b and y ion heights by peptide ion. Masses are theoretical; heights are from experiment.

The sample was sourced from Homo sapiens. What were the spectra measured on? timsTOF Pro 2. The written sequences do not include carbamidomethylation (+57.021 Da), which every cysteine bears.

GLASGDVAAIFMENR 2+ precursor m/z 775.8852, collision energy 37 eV
242.150,49 b(3);289.162,29 y(2);329.182,40 b(4);418.204,100 y(3);501.230,46 b(6);549.245,11 y(4)
600.299,43 b(7);671.336,36 b(8);696.313,73 y(5);742.373,15 b(9);809.397,36 y(6);855.457,25 b(10)
880.435,75 y(7);951.472,89 y(8);1002.525,37 b(11);1050.540,55 y(9);1133.566,19 b(12);1165.567,5 y(10)
1222.589,57 y(11);1309.620,31 y(12);1380.658,18 y(13)

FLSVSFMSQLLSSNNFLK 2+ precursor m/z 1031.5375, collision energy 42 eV
261.160,82 b(2);348.192,67 b(3);407.265,100 y(3);447.260,54 b(4);521.308,62 y(4);534.292,25 b(5)
635.351,64 y(5);681.361,47 b(6);722.383,60 y(6);809.415,33 y(7);812.401,46 b(7);922.499,72 y(8)
1027.492,22 b(9);1035.583,25 y(9);1140.576,49 b(10);1163.642,55 y(10);1250.674,83 y(11);1253.660,48 b(11)
1615.815,28 y(14)

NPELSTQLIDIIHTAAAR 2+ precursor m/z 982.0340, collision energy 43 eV
212.103,95 b(2);317.193,48 y(3);341.146,32 b(3);388.230,69 y(4);454.230,62 b(4);489.278,70 y(5)
626.337,32 y(6);642.309,43 b(6);739.421,38 y(7);770.368,49 b(7);852.505,59 y(8);883.452,9 b(8)
967.532,100 y(9);1080.616,51 y(10);1111.563,65 b(10);1193.700,46 y(11);1321.759,77 y(12);1474.790,28 b(13)
1622.922,56 y(15)

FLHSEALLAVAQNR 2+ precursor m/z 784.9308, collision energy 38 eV
398.219,92 b(3);417.220,45 y(3);485.251,68 b(4);488.258,100 y(4);587.326,68 y(5);614.293,88 b(5)
658.363,47 y(6);685.330,58 b(6);771.447,65 y(7);798.414,59 b(7);884.531,46 y(8);911.499,97 b(8)
955.568,45 y(9);982.536,21 b(9);1084.611,24 y(10);1171.643,62 y(11);1308.702,21 y(12)

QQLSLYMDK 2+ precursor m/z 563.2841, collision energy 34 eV
262.140,67 y(2);393.180,88 y(3);457.241,17 b(4);556.244,68 y(4);669.328,80 y(5);756.360,89 y(6)
869.444,100 y(7);997.502,80 y(8)

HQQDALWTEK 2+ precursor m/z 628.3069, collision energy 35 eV
266.125,27 b(2);276.155,54 y(2);377.203,30 y(3);394.183,11 b(3);509.210,25 b(4);563.282,100 y(4)
580.247,34 b(5);676.366,34 y(5);693.331,33 b(6);747.404,14 y(6);879.411,10 b(7);990.489,19 y(8)
1109.501,11 b(9);1118.548,26 y(9)

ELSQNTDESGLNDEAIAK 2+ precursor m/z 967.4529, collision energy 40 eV
331.234,61 y(3);402.271,53 y(4);531.314,45 y(5);572.267,65 b(5);646.341,58 y(6);673.315,100 b(6)
760.384,50 y(7);788.342,44 b(7);873.468,39 y(8);917.385,58 b(8);930.489,93 y(9);1004.417,71 b(9)
1017.521,54 y(10);1146.564,9 y(11);1174.522,9 b(11);1261.591,45 y(12)

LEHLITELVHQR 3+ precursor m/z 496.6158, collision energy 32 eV
303.178,55 y(2);380.193,100 b(3);440.236,65 y(3);493.277,33 b(4);524.805,76 b(9)²⁺;539.305,45 y(4)
652.389,32 y(5);781.432,5 y(6);836.451,41 b(7);882.479,39 y(7);949.535,5 b(8);995.563,16 y(8)
1108.647,5 y(9)

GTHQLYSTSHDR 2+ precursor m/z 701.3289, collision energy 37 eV
296.135,44 b(3);424.194,56 b(4);427.205,38 y(3);537.278,37 b(5);615.284,24 y(5);700.341,58 b(6)
702.317,53 y(6);787.373,11 b(7);865.380,100 y(7);978.464,28 y(8);1106.522,20 y(9)

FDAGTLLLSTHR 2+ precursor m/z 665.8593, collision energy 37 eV
263.103,47 b(2);334.140,37 b(3);391.161,9 b(4);413.226,39 y(3);492.209,28 b(5);500.258,29 y(4)
605.293,11 b(6);613.342,45 y(5);718.377,10 b(7);726.426,100 y(6);839.510,40 y(7);918.493,12 b(9)
940.557,24 y(8);997.579,25 y(9);1068.616,6 y(10);1183.643,32 y(11)

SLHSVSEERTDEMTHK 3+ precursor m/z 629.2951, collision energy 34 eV
284.172,27 y(2);338.182,36 b(3);516.260,25 y(4);645.302,16 y(5);731.336,39 y(12)²⁺;740.357,20 b(7)
774.852,100 y(13)²⁺;843.381,34 y(14)²⁺;861.377,36 y(7);870.386,18 b(15)²⁺;1548.696,4 y(13)

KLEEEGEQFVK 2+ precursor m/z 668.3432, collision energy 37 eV
242.186,48 b(2);246.181,26 y(2);371.229,32 b(3);393.250,34 y(3);500.271,35 b(4);521.308,40 y(4)
629.314,40 b(5);650.351,25 y(5);686.336,53 b(6);707.372,64 y(6);815.378,40 b(7);836.415,35 y(7)
943.437,36 b(8);965.457,77 y(8);1090.505,100 b(9);1094.500,62 y(9);1189.573,55 b(10);1207.584,11 y(10)